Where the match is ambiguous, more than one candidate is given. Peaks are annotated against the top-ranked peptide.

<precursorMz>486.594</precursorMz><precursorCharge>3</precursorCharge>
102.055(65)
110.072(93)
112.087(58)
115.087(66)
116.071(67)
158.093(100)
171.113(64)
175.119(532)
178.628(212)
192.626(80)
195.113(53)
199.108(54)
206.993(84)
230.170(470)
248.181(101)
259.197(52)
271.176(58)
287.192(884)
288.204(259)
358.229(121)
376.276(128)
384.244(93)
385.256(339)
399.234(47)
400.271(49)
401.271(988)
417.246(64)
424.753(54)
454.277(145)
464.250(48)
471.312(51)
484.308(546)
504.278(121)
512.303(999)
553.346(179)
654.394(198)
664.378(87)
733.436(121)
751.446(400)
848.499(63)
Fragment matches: 175.119 is y1 +R | 288.204 is y2 +I | 385.256 is y3 +P | 287.192 is b1 +[TMT6plex]-G | 384.244 is b2 +P | 512.303 is b3 +Q | 158.093 is y1-NH3 | 271.176 is y2-NH3 | 454.277 is y4-H3PO4 | 553.346 is y5-H3PO4 | 654.394 is y6-H3PO4 | 751.446 is y7-H3PO4 | 848.499 is y8-H3PO4 | 424.753 is y8-H3PO4++ | 259.197 is a1 | 484.308 is a3 | 171.113 is int. PT-CO | 195.113 is int. PP | 199.108 is int. PT | 112.087 is immonium R-NH3 | 230.170 is tag ion
First choice: [TMT6plex]-GPQPPTVS[Phospho]PIR
P(correct): 99%
Mods: a TMT 6/10/11-plex tag on the N-terminus and phosphorylation on S8
Theoretical neutral mass: 1456.7642 Da
Cleavages seen: 6 of 10
From protein: 28S rRNA (cytosine(4447)-C(5))-methyltransferase (NOP2, P46087)
Residues: 779-789
Order not shown by the fragments: P4-S8

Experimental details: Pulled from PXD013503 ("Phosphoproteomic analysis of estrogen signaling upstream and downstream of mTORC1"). Organism of origin: Homo sapiens. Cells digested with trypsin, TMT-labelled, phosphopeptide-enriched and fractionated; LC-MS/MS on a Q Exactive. Conditions of this sample: strain: MCF-7; material: cells; mixed conditions: estrogen; estrogen plus rapamycin. MS used: Q Exactive.